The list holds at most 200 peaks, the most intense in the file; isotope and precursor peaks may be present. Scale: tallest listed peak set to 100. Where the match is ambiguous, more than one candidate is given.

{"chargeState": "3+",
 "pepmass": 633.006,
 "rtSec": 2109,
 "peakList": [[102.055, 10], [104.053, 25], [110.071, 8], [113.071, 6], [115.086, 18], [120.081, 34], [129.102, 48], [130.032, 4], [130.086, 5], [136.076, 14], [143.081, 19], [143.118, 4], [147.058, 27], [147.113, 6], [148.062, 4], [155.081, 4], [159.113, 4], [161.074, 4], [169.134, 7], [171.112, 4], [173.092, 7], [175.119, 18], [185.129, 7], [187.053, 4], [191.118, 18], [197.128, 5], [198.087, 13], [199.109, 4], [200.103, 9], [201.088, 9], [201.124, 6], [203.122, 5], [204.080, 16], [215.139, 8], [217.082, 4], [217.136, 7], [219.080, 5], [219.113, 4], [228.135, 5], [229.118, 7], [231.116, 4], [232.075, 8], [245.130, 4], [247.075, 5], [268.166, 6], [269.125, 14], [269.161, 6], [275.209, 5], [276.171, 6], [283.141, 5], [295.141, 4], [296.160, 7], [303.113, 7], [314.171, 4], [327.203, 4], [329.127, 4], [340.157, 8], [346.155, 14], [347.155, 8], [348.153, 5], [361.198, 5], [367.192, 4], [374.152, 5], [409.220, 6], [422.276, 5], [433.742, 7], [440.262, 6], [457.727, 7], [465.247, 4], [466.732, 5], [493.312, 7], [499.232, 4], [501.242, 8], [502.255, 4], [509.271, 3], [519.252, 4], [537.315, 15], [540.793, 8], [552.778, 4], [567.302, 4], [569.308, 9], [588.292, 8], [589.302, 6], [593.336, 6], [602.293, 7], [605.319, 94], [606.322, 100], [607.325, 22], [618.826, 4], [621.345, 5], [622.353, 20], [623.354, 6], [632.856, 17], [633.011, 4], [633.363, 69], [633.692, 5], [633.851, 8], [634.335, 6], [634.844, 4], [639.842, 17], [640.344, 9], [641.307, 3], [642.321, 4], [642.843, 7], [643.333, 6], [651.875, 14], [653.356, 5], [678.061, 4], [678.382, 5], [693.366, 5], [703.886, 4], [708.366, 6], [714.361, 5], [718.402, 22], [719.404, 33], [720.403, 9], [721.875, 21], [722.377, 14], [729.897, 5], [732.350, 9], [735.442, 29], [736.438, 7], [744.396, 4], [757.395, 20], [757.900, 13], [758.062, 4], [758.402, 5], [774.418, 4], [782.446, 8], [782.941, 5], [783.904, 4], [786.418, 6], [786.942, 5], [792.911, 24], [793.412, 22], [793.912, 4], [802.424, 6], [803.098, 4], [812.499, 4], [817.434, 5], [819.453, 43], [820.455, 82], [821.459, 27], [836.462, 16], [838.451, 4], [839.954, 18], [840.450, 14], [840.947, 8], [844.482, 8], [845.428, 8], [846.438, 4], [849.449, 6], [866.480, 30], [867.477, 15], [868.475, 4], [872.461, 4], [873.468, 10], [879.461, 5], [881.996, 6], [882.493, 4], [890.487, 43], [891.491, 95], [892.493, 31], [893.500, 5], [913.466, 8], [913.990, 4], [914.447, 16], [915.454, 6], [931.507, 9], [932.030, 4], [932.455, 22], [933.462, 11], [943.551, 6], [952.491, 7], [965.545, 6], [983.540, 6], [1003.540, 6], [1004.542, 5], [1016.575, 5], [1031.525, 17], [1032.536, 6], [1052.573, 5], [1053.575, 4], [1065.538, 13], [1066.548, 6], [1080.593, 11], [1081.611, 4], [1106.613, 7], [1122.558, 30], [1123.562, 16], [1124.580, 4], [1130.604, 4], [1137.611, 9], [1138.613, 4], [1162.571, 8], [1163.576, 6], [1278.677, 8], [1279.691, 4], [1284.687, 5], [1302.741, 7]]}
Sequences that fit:
* AFDNRAGLSVMIEAFKK (prob. 0.99)
PTMs: none; Molecular formula: C85H137N23O24S; Theoretical neutral mass: 1895.9928 Da; Cleavages seen: 12 of 16; Species: Akkermansia muciniphila; Neutral mass: 1895.996 Da; Order not fixed by the main ion series: A1-F2, N4-G7
Peaks accounted for: 147.113 [y1]; 275.209 [y2]; 422.276 [y3]; 493.312 [y4]; 622.353 [y5]; 735.442 [y6]; 866.480 [y7]; 433.742 [y7^2]; 965.545 [y8]; 1052.573 [y9]; 782.446 [y14^2]; 839.954 [y15^2]; 219.113 [b2]; 732.350 [b7]; 845.428 [b8]; 932.455 [b9]; 466.732 [b9^2]; 1031.525 [b10]; 1162.571 [b11]; 129.102 [y1-H2O]; 130.086 [y1-NH3]; 605.319 [y5-NH3]; 718.402 [y6-NH3]; 849.449 [y7-NH3]; 914.447 [b9-H2O]; 457.727 [b9-H2O^2]; 191.118 [a2]; 817.434 [a8]; 296.160 [int. IEA-H2O]; 314.171 [int. IEA]; 348.153 [int. EAF]; 102.055 [imm. E]; 104.053 [imm. M]; 120.081 [imm. F]; 623.354 [y5 M+1]; 782.941 [y14^2 M+1]; 840.450 [y15^2 M+1]; 840.947 [y15^2 M+2]; 846.438 [b8 M+1]; 867.477 [y7 M+1]; 868.475 [y7 M+2]; 915.454 [b9-H2O M+1]; 933.462 [b9 M+1]; 1032.536 [b10 M+1]; 1053.575 [y9 M+1]; 1163.576 [b11 M+1]

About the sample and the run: Source species: Akkermansia muciniphila ATCC BAA-835. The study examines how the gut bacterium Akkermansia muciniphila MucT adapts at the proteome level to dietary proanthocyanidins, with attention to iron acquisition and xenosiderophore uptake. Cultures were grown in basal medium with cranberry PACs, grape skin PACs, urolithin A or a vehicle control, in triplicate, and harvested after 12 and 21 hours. Sample details: strain: MucT (ATCC BAA-835); material: cells; medium: basal medium; treatment: vehicle control; time: 12 h. Cleavage enzyme: trypsin. The peptide ions were fragmented by HCD; the mass spectrometer was Orbitrap Exploris 480.